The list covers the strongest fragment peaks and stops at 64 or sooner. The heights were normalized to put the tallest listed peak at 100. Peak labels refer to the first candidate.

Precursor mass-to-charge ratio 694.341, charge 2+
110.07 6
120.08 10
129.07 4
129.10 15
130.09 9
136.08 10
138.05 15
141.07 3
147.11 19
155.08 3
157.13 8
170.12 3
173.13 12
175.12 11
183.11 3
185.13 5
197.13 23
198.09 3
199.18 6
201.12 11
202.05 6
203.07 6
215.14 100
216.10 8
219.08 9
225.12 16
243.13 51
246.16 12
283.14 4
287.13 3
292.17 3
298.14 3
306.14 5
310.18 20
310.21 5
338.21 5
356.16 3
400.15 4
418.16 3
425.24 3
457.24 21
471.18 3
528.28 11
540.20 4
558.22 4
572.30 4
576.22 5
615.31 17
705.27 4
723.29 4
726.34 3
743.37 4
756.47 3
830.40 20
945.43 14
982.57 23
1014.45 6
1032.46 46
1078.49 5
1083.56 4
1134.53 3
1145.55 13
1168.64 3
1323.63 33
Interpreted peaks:
120.08: F immonium
129.10: y1-H2O
130.09: y1-NH3
136.08: Y immonium
147.11: y1
173.13: int. IS-CO
183.11: int. IS-H2O
198.09: int. SQ-H2O
201.12: int. IS
203.07: int. SD
215.14: a2
216.10: int. SQ
225.12: b2-H2O
243.13: b2
287.13: int. QSA
292.17: y2-H2O
306.14: int. SAF
310.18: y2
338.21: b3-H2O
418.16: int. SDSQ
425.24: b4-H2O
457.24: y3
528.28: y4
615.31: y5
726.34: y6-NH3
743.37: y6
830.40: y7
945.43: y8
1014.45: y9-H2O
1032.46: y9
1145.55: y10
Rank 1: ELISDSQSAFYK (99%)
Explained intensity: 67%
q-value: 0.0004
Protein: Polypeptide N-acetylgalactosaminyltransferase (LOC118264973, A0A9R0CYB3)
Location: 43-54
Precursor neutral mass: 1386.667 Da
Order not fixed by the main ion series: E1-L2

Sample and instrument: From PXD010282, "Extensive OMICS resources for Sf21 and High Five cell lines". Species in the dataset: Spodoptera frugiperda and Trichoplusia ni. Sample details: strain: Sf21; material: cells; extract: tryptic peptides, high pH reversed-phase prefractionated; method: MaxQuant Andromeda peak list, HCD FTMS. Proteins were subjected to digestion with trypsin. Peaks come from MaxQuant's processed lists, in which most multiply charged fragments are given as 1+.